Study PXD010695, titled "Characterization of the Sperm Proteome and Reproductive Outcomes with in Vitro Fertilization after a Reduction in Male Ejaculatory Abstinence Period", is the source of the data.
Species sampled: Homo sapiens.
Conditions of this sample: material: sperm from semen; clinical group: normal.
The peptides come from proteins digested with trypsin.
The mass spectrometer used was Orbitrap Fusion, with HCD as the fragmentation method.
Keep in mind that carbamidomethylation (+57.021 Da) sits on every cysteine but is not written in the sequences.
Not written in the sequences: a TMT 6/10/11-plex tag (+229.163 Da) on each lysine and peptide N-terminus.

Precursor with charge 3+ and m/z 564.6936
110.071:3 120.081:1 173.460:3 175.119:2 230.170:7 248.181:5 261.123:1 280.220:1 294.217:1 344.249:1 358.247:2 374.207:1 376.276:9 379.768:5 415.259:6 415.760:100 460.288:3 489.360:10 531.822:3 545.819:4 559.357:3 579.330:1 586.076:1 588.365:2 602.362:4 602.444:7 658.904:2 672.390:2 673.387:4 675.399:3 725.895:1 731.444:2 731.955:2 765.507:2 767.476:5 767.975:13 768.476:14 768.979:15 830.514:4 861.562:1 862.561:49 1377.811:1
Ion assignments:
y1 +K: 376.28
y2 +L: 489.36
y3 +L: 602.44
y4 +Y: 765.51
y5 +P: 862.56
b1++ +K: 294.22
b2++ +Q: 358.25
b3 +D: 830.51
b3++: 415.76
b5++ +PY: 545.82
b6++ +L: 602.36
b7++ +L: 658.90
internal-PY: 261.12
internal-PYL: 374.21
whole tag: 230.17
Matches: {"KQDPYLLK": "99%"}
Bonds covered: 7 of 7 | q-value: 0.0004 | Organism: Homo sapiens